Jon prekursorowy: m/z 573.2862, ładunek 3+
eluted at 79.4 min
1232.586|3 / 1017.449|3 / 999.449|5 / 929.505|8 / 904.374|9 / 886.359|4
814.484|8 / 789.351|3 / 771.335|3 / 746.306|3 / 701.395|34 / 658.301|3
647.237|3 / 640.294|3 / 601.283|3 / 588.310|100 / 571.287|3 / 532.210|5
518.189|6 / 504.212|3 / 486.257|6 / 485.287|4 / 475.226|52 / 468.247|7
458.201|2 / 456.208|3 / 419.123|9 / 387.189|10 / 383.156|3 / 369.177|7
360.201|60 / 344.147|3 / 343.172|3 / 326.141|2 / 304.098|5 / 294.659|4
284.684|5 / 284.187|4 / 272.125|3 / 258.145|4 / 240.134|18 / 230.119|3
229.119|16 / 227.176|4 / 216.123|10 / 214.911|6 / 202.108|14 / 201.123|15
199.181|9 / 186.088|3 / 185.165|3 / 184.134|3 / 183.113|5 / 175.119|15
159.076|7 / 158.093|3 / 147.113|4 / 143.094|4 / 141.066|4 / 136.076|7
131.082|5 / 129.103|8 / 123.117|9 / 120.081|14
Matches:
1. GTVEVDGMDLILDGQR [99%]
PTMs: none
Formula: C71H120N20O27S
Precursor mass error: +0.9 ppm
Intensity explained: 79%
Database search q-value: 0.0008
Protein: Glyceraldehyde-3-phosphate dehydrogenase (GAP, D7FSU9)
Position in protein: 99-114
Protein's organism: Ectocarpus siliculosus
Order not shown by the fragments: G1-T2, G14-Q15
Fragment annotation: y5 588.310, y3 360.201, y4 475.226, y6 701.395, b3-H2O 240.134, int. VE 229.119, y1 175.119, int. TV 201.123, b4 387.189, int. LI-CO 199.181, b9 904.374, int. DGMD 419.123, y8 929.505, y7 814.484, b4-H2O 369.177, b2 159.076, b5-H2O 468.247, b5 486.257, int. DGM 304.098, a2 131.082, int. TV-H2O 183.113, b10-H2O 999.449, y5++ 294.659, int. LI 227.176, b2-H2O 141.066, b9-H2O 886.359, b3 258.145, y11 1232.586, y5-NH3 571.287, b10 1017.449, b6 601.283, b8-H2O 771.335, y1-NH3 158.093, int. EVD 344.147, b7-H2O 640.294, y3-NH3 343.172, int. GQ 186.088, b8 789.351, b7 658.301, int. VDG 272.125, y4-NH3 458.201

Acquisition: Material from Ectocarpus siliculosus was analysed. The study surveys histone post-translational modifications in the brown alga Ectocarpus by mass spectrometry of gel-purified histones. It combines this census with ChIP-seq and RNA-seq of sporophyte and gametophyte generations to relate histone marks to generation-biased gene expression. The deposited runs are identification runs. Proteins were digested with trypsin. Setup: Q Exactive HF-X, HCD.